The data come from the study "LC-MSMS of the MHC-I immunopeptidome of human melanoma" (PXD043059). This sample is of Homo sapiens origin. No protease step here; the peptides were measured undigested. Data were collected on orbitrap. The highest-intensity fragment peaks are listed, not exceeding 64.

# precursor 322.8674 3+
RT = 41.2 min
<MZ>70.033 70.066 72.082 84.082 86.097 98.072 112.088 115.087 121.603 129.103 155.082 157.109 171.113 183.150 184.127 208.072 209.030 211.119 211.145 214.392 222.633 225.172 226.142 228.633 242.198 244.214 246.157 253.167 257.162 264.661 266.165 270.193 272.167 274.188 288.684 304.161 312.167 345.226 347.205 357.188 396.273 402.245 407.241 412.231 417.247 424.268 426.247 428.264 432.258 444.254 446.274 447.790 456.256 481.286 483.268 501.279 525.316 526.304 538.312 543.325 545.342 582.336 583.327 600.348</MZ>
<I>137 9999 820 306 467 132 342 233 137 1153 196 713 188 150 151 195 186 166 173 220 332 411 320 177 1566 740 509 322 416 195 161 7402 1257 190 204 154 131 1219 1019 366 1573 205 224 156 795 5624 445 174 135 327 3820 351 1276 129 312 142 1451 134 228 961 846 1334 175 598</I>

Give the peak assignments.
274.19 [y2], 345.23 [y3], 446.27 [y4], 543.33 [y5], 272.17 [y5²⁺], 600.35 [y6], 270.19 [b2], 184.13 [b3²⁺], 424.27 [b4], 347.21 [b7²⁺], 257.16 [y2-NH3], 428.26 [y4-H2O], 525.32 [y5-H2O], 526.30 [y5-NH3], 582.34 [y6-H2O], 583.33 [y6-NH3], 253.17 [b2-NH3], 407.24 [b4-NH3], 242.20 [a2], 396.27 [a4], 155.08 [int PG], 183.15 [int LP-CO], 211.15 [int LP], 426.25 [int PTAR], 70.07 [imm. P], 72.08 [imm. V], 86.10 [imm. L/I], 112.09 [imm. R-NH3]

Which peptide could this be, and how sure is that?
1) RLPGPTARV: 99%

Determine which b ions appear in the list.
b2, b3, b4 and b7.